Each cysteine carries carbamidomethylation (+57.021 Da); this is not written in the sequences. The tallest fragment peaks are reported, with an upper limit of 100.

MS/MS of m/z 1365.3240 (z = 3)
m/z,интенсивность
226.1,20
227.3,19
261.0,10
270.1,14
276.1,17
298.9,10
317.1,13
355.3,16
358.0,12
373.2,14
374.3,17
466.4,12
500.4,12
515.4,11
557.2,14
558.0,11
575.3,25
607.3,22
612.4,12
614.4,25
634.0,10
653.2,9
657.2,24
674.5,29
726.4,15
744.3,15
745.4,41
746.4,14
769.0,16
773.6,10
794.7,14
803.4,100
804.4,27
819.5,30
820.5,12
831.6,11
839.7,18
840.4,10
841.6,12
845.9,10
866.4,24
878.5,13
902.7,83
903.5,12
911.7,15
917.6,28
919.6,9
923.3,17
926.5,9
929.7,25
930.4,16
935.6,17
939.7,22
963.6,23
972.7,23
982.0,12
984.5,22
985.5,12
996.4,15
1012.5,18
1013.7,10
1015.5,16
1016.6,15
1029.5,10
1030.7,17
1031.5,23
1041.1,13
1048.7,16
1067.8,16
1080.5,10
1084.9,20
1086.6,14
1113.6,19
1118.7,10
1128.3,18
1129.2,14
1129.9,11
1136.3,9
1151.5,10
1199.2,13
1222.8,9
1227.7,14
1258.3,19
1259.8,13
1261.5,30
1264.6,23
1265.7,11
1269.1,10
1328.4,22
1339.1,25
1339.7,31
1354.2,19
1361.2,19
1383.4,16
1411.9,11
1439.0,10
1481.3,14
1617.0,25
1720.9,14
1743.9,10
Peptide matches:
1. TTDVTGVCTLPEGTEMVMPGDNVTM[+15.9949]DVVLIVPVAMEEK [0.80]
2. something unlisted [0.20]
Peak labels:
- y2, 276.1
- b6, 575.3
- y5, 607.3
- b7, 674.5
- y7, 803.4
- y7 M+1, 804.4
- y8, 902.7
- b9, 935.6
- y9, 1015.5
- b10, 1048.7
- y20(2+), 1086.6
- y11, 1227.7

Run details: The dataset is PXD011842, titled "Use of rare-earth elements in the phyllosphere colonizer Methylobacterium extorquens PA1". The sample was prepared from Methylorubrum extorquens PA1. The sample: strain: PA1; material: bacterial cells. The proteins underwent trypsin digestion. Acquisition details: instrument Orbitrap Fusion, fragmentation HCD. MS2 resolution: low (0.5 m/z tolerance).